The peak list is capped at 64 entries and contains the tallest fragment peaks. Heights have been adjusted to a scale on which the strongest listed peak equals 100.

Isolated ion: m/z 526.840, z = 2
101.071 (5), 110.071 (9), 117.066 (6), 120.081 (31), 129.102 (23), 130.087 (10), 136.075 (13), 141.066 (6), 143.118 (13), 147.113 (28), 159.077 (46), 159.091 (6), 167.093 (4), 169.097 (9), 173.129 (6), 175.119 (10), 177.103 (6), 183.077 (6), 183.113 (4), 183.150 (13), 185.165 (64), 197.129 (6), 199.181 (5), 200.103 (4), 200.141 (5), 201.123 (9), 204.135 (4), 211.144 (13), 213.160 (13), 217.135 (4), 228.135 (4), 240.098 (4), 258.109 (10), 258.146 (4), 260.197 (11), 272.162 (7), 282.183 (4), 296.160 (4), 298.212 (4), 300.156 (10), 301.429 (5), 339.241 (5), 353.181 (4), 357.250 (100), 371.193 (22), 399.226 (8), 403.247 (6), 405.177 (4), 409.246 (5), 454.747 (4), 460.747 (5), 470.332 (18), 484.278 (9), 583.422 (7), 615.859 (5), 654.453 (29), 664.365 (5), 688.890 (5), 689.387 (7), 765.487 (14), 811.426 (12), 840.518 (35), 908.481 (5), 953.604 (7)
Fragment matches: 147.113 -> y1 +K, 260.197 -> y2 +L, 357.250 -> y3 +P, 470.332 -> y4 +L, 583.422 -> y5 +L, 654.453 -> y6 +A, 840.518 -> y7 +E[Carbamidomethyl], 953.604 -> y8 +L, 213.160 -> b2 +VL, 399.226 -> b3 +E[Carbamidomethyl], 129.102 -> y1-H2O, 130.087 -> y1-NH3, 339.241 -> y3-H2O, 185.165 -> a2, 183.150 -> internal LP-CO, 211.144 -> internal LP, 240.098 -> internal E[Carbamidomethyl]A-H2O, 258.109 -> internal E[Carbamidomethyl]A, 272.162 -> internal LE[Carbamidomethyl]-CO, 298.212 -> internal ALL, 300.156 -> internal LE[Carbamidomethyl], 353.181 -> internal LE[Carbamidomethyl]A-H2O, 371.193 -> internal LE[Carbamidomethyl]A, 484.278 -> internal LE[Carbamidomethyl]AL
Candidates, best first:
- VLE[Carbamidomethyl]ALLPLK (prob. 0.90)
Modified residues: carbamidomethylation on E3
Molecular formula: C50H89N11O13
Calculated mass: 1051.6641 Da
Matched intensity: 59%
Bonds covered: 8 of 8
Protein: Fatty acid synthase (FASN, F7DDN1)
Taxon: Equus caballus
Neutral mass: 1051.665 Da

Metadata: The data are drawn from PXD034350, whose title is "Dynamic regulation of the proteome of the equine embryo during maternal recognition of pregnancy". The sample originates from Equus caballus. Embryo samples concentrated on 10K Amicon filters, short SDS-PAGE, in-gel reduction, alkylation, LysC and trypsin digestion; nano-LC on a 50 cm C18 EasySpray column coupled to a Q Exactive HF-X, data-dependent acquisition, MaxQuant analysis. The proteins were cleaved with trypsin. Method used for fragmentation: HCD.